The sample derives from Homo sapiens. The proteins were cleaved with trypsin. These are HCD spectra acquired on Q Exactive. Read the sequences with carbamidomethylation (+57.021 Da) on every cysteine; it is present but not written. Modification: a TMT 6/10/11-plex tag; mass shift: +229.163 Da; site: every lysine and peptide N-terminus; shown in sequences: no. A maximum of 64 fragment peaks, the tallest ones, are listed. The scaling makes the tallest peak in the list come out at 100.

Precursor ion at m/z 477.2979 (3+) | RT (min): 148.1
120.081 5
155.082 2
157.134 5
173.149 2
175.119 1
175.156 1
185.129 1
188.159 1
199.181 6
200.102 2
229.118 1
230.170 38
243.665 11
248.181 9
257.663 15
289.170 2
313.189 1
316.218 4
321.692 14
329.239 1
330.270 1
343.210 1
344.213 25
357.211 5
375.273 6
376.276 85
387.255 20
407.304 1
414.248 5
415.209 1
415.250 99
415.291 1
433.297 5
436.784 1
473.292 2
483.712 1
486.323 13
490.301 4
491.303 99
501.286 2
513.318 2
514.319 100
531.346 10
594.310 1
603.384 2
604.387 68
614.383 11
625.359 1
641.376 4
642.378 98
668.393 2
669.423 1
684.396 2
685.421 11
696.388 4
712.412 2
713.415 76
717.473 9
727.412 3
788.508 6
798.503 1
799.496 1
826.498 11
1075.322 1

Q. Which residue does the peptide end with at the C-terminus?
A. Lysine (K)

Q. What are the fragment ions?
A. {"376.276": "y_1", "491.303": "y_2", "604.387": "y_3", "717.473": "y_4", "788.508": "y_5", "344.213": "b_1", "415.250": "b_2", "514.319": "b_3", "642.378": "b_4", "713.415": "b_5", "826.498": "b_6", "473.292": "y_2-H2O", "696.388": "b_5-NH3", "316.218": "a_1", "387.255": "a_2", "486.323": "a_3", "614.383": "a_4", "685.421": "a_5", "798.503": "a_6", "157.134": "int AL-CO", "185.129": "int AL", "200.102": "int QA", "229.118": "int ID", "313.189": "int QAL", "230.170": "whole tag"}

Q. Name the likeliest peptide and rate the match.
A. NAVQALIDK
Estimated probability: 99%

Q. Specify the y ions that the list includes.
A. y1, y2, y3, y4 and y5.

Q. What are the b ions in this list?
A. b1, b2, b3, b4, b5 and b6.